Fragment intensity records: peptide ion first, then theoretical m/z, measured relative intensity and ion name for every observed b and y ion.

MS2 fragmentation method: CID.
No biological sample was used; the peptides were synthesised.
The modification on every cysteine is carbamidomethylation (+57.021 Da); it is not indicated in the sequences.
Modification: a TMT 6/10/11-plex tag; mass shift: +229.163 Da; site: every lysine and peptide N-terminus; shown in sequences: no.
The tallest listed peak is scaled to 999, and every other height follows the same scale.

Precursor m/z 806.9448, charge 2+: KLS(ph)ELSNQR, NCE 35
303.18 : 60 "y2",
373.69 : 30 "y6 2+",
417.22 : 220 "y3",
457.19 : 20 "y7 2+",
498.78 : 20 "b4 2+",
504.25 : 549 "y4",
513.73 : 20 "y8 2+",
555.32 : 30 "b5 2+",
587.43 : 609 "b1",
598.84 : 40 "b6 2+",
617.34 : 999 "y5",
655.86 : 40 "b7 2+",
700.51 : 579 "b2",
719.89 : 260 "b8 2+",
746.38 : 899 "y6",
867.51 : 20 "b3",
913.38 : 230 "y7",
996.55 : 210 "b4",
1026.46 : 120 "y8",
1109.64 : 370 "b5",
1196.67 : 30 "b6",
1310.71 : 100 "b7",
1438.77 : 130 "b8"

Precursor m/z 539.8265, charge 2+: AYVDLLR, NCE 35
175.12 : 90 "y1",
301.21 : 50 "b1",
401.29 : 749 "y3",
464.27 : 50 "b2",
516.31 : 20 "y4",
563.34 : 50 "b3",
615.38 : 20 "y5",
678.37 : 999 "b4",
778.45 : 70 "y6",
791.45 : 230 "b5",
904.53 : 150 "b6"

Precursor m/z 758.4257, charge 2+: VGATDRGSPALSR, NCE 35
262.15 : 40 "y2",
329.24 : 50 "b1",
375.24 : 20 "y3",
386.26 : 30 "b2",
415.24 : 30 "b6 2+",
422.24 : 80 "y8 2+",
446.27 : 10 "y4",
457.30 : 50 "b3",
479.76 : 20 "y9 2+",
487.27 : 20 "b8 2+",
530.28 : 20 "y10 2+",
535.79 : 10 "b9 2+",
543.32 : 80 "y5",
558.34 : 40 "b4",
565.80 : 60 "y11 2+",
571.31 : 40 "b10 2+",
594.31 : 70 "y12 2+",
627.85 : 90 "b11 2+",
630.36 : 60 "y6",
671.37 : 210 "b12 2+",
673.37 : 999 "b5",
687.38 : 340 "y7",
829.47 : 90 "b6",
843.48 : 559 "y8",
886.49 : 30 "b7",
958.51 : 20 "y9",
973.53 : 60 "b8",
1059.55 : 10 "y10",
1070.58 : 10 "b9",
1141.62 : 20 "b10",
1187.61 : 10 "y12",
1254.70 : 60 "b11",
1341.73 : 160 "b12"

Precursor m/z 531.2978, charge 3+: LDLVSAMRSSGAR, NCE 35
175.12 : 170 "y1",
303.18 : 30 "y3",
343.25 : 70 "b1",
382.70 : 20 "y7 2+",
390.21 : 120 "y4",
418.21 : 100 "y8 2+",
458.28 : 519 "b2",
461.73 : 60 "y9 2+",
477.24 : 280 "y5",
511.26 : 120 "y10 2+",
558.33 : 200 "b8 2+",
567.81 : 999 "y11 2+",
571.37 : 370 "b3",
601.84 : 40 "b9 2+",
625.32 : 340 "y12 2+",
633.34 : 20 "y6",
645.36 : 60 "b10 2+",
670.43 : 200 "b4",
673.87 : 150 "b11 2+",
709.39 : 450 "b12 2+",
757.47 : 100 "b5",
828.50 : 90 "b6",
959.54 : 40 "b7"

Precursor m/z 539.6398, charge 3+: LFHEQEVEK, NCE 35
302.70 : 10 "y3 2+",
314.19 : 70 "b3 2+",
376.28 : 220 "y1",
378.72 : 130 "b4 2+",
431.25 : 40 "y5 2+",
442.75 : 460 "b5 2+",
490.32 : 60 "b2",
495.77 : 30 "y6 2+",
505.32 : 529 "y2",
507.27 : 999 "b6 2+",
556.80 : 370 "b7 2+",
564.30 : 20 "y7 2+",
604.39 : 330 "y3",
621.32 : 170 "b8 2+",
627.38 : 190 "b3",
637.83 : 10 "y8 2+",
733.43 : 190 "y4",
756.42 : 140 "b4",
861.49 : 50 "y5"

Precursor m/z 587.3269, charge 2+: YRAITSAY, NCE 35
182.08 : 258 "y1",
253.12 : 196 "y2",
340.15 : 31 "y3",
367.23 : 185 "b4 2+",
391.21 : 10 "y7 2+",
393.23 : 93 "b1",
417.76 : 216 "b5 2+",
441.20 : 51 "y4",
461.27 : 803 "b6 2+",
496.79 : 999 "b7 2+",
549.33 : 124 "b2",
554.28 : 21 "y5",
620.37 : 62 "b3",
733.46 : 144 "b4",
781.42 : 93 "y7",
834.50 : 113 "b5",
921.54 : 206 "b6",
992.57 : 299 "b7"